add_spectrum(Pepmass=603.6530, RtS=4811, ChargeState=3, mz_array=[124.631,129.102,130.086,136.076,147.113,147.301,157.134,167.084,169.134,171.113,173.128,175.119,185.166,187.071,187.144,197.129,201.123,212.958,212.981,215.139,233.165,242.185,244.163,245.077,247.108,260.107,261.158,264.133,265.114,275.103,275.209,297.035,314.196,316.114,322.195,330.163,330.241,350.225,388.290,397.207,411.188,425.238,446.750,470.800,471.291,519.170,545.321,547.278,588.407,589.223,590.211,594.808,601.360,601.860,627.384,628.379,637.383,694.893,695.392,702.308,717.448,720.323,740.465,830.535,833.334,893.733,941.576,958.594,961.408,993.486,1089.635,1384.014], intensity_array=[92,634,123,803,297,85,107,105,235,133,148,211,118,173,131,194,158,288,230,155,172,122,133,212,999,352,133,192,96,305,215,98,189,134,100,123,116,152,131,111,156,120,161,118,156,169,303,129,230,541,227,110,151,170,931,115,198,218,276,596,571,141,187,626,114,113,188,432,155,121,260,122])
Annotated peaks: 147.113 [y1 +K], 275.209 [y2 +K], 388.290 [y3 +L], 588.407 [y5 +SI], 717.448 [y6 +E], 830.535 [y7 +L], 958.594 [y8 +Q], 1089.635 [y9 +M], 545.321 [y9++], 601.860 [y10++ +L], 637.383 [y11++ +A], 694.893 [y12++ +D], 720.323 [b6], 129.102 [y1-H2O], 130.086 [y1-NH3], 350.225 [y6-H2O++], 941.576 [y8-NH3], 470.800 [y8-H2O++], 471.291 [y8-NH3++], 628.379 [y11-H2O++], 275.103 [b2-NH3], 519.170 [b4-NH3], 589.223 [b5-H2O], 590.211 [b5-NH3], 702.308 [b6-H2O], 961.408 [b8-H2O], 264.133 [a2], 173.128 [int SI-CO], 187.071 [int DA], 201.123 [int SI], 242.185 [int LK], 245.077 [int ED], 260.107 [int MQ], 316.114 [int EDA], 136.076 [Y immonium], 695.392 [y12++ iso1]
Best match: QYEDALMQLESILKK
Confidence in the match: 99%
Mass error: -1.0 ppm
Backbone bonds with an ion: 11 of 14
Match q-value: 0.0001
Protein's organism: Bos taurus
Neutral mass: 1807.937 Da
Stretches of unproven order: Q1-E3, S11-I12

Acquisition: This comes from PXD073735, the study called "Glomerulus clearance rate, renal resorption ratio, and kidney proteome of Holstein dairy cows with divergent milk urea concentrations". The specimen is from Bos taurus. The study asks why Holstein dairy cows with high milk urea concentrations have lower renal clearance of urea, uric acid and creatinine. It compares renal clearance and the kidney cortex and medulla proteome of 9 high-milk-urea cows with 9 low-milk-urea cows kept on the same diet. Sample conditions: strain: German Holstein; material: kidney cortex and medulla; medium: total mixed ration, 15% crude protein. Protein cleavage by trypsin. Measurements were performed with Q Exactive HF as the instrument.